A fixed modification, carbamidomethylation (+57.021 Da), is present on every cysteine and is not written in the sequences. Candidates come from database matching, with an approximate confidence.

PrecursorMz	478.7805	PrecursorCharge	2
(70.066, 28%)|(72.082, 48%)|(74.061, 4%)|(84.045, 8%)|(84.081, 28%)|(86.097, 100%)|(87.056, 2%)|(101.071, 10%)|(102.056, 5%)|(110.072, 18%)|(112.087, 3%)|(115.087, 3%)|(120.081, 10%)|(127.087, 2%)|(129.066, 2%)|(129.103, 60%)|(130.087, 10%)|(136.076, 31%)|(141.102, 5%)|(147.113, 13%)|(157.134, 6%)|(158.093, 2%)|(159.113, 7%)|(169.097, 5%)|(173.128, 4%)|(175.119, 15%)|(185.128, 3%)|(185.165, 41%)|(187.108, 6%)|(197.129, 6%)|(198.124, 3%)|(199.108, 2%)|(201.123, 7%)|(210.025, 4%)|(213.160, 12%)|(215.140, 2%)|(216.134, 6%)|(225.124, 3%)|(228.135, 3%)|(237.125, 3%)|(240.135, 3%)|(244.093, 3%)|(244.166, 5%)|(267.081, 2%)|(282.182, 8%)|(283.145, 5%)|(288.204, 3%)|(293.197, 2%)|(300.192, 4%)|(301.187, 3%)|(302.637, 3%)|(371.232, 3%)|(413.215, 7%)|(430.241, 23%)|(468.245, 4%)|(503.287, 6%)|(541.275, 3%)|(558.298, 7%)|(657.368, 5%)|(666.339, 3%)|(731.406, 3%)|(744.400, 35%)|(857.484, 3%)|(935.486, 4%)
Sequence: VLSVQPGTR [near certain]
Mods: none; Elemental formula: C41H73N13O13; Mass error: +1.4 ppm; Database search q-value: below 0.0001; Protein match: Ubiquinone biosynthesis monooxygenase COQ6 (EmuJ_000422500, A0A068Y403); Residues: 334-342; Organism: Echinococcus multilocularis; Neutral mass: 955.546 Da
What each peak is: 86.097 (imm. L/I); 72.082 (imm. V); 185.165 (a2); 744.400 (y7); 70.066 (imm. P); 430.241 (y4); 175.119 (y1); 213.160 (b2); 101.071 (imm. Q); 282.182 (b3-H2O); 84.045 (imm. Q-NH3); 558.298 (y5); 201.123 (internal LS); 159.113 (internal SV-CO); 413.215 (y4-NH3); 187.108 (internal SV); 657.368 (y6); 169.097 (internal SV-H2O); 300.192 (b3); 173.128 (internal LS-CO); 74.061 (imm. T); 541.275 (y5-NH3); 228.135 (internal VQ); 112.087 (imm. R-NH3); 857.484 (y8); 158.093 (y1-NH3)

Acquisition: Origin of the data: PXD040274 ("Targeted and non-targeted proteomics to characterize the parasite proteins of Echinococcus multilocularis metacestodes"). Derived from Echinococcus multilocularis. Sample conditions: material: metacestode vesicle tissue; method: nanoLC C18, Q Exactive, data-dependent label-free. Proteins were digested with trypsin. Fragmentation technique: HCD.